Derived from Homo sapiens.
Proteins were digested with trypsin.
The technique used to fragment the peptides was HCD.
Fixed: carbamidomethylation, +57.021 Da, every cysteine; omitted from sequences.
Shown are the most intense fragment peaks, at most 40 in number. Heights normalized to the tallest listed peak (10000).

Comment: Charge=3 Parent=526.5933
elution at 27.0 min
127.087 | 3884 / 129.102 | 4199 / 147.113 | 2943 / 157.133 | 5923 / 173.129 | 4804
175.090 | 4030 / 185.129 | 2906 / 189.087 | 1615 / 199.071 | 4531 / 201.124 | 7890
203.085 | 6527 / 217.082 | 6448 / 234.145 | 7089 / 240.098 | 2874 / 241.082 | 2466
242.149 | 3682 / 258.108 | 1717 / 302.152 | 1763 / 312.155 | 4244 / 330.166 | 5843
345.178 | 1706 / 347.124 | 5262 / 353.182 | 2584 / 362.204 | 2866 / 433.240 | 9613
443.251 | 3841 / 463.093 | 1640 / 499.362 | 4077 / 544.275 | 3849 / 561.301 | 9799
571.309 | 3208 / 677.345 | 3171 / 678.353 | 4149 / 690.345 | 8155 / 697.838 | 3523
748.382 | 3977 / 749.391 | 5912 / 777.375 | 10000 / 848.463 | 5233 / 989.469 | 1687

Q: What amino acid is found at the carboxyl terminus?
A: K, that is, lysine.

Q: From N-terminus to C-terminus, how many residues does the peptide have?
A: Number of residues: 14.

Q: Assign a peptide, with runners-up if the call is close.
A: LSELQETSEQAQSK
Reliability: confident

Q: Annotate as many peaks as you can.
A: [(129.10, "y1-H2O"), (147.11, "y1"), (173.13, "a2"), (189.09, "internal-TS"), (199.07, "internal-SE-H2O"), (201.12, "b2"), (217.08, "internal-SE"), (234.15, "y2"), (240.10, "internal-QE-H2O"), (242.15, "internal-LQ"), (258.11, "internal-QE"), (312.16, "b3-H2O"), (330.17, "b3"), (345.18, "y3-NH3"), (362.20, "y3"), (433.24, "y4"), (443.25, "b4"), (544.28, "y5-NH3"), (561.30, "y5"), (571.31, "b5"), (690.35, "y6"), (777.38, "y7")]

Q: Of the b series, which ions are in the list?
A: b2, b3, b4 and b5.